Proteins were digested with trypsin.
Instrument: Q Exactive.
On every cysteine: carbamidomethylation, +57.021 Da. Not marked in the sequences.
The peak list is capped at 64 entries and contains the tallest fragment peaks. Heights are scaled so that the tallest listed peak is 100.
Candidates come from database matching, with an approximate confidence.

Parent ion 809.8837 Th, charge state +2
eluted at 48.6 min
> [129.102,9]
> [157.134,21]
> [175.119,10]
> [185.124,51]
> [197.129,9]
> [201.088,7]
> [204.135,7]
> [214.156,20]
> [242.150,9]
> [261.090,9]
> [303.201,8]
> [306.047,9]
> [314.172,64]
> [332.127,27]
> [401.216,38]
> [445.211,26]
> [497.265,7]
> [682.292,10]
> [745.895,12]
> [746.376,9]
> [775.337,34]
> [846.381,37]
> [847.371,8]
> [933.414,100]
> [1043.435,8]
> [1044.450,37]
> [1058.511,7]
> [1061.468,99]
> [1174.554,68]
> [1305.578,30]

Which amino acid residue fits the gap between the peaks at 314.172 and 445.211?
That is a gap of 131.039, so it matches methionine (M) (residue mass 131.040).

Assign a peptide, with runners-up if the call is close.
#1 LAEMLQSAMNEPER	secure

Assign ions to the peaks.
- a2, 157.134
- y1, 175.119
- int AE, 201.088
- int LQ-CO, 214.156
- int LQ, 242.150
- int EM, 261.090
- b3, 314.172
- int AEM, 332.127
- y3, 401.216
- b4, 445.211
- y6, 775.337
- y7, 846.381
- y8, 933.414
- y9-NH3, 1044.450
- y9, 1061.468
- y10, 1174.554
- y11, 1305.578

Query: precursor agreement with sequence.
Theoretical m/z 809.8818; mass error +2.3 ppm.